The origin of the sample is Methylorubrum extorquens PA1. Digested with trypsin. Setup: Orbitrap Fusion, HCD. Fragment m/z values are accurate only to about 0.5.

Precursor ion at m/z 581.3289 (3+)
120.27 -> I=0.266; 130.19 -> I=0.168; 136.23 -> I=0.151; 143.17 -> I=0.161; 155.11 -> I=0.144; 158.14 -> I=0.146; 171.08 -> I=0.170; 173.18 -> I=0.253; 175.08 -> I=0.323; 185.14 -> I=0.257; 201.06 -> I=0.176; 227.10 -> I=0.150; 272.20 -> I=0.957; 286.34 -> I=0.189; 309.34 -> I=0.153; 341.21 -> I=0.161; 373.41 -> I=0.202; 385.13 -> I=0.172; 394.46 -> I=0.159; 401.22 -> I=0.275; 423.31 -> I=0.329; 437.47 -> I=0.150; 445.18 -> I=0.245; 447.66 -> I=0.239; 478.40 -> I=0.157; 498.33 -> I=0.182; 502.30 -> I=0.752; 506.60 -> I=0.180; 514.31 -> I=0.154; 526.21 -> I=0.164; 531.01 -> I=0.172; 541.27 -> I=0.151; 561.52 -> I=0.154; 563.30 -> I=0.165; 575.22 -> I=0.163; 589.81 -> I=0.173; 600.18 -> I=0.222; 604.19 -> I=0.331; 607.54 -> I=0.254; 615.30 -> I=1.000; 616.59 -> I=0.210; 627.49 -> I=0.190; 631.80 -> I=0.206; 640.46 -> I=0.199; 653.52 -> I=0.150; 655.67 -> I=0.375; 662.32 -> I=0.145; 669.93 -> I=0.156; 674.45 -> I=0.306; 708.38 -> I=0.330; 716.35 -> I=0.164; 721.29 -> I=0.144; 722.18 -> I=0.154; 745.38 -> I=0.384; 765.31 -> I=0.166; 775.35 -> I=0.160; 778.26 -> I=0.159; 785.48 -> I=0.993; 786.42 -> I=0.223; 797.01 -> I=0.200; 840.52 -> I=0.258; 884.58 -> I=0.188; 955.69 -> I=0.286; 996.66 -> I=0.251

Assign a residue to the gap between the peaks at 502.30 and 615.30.
The two peaks differ by 113.00; this matches leucine or isoleucine (L/I), residue mass 113.08.

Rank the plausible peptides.
AETGLTTIAVGLITEPR
Confidence in the match: 0.99

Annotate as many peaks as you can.
y1-NH3	158.14
a2	173.18
y1	175.08
y2	272.20
b4-H2O	341.21
b8^2	394.46
y3	401.22
y9^2	478.40
y4	502.30
y5	615.30
b7	674.45
y14^2	721.29
y7	785.48
y7+i	786.42
b9-H2O	840.52
y8	884.58
y9	955.69

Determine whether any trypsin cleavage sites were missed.
It has none.